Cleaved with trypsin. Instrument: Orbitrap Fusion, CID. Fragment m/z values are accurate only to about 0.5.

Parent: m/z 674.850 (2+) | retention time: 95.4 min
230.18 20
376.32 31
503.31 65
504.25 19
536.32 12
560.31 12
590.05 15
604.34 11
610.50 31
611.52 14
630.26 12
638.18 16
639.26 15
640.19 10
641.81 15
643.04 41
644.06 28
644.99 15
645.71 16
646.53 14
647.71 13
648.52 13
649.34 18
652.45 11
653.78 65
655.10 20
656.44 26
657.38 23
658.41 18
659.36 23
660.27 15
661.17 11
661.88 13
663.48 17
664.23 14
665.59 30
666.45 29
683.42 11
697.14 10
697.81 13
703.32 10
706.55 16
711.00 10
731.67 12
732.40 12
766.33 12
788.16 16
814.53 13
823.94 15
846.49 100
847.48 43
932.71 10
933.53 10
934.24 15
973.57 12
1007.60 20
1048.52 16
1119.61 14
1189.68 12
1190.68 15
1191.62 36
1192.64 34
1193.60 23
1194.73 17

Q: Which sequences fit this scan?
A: (+229.16)-ASDYFC(+57.02)K(+229.16)
Match probability: 0.95
Also possible: nothing close

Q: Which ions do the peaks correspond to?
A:
  376.32 y1
  503.31 b3
  504.25 b3 isotope
  536.32 y2
  683.42 y3
  846.49 y4
  847.48 y4 isotope
  973.57 b6
  1048.52 y6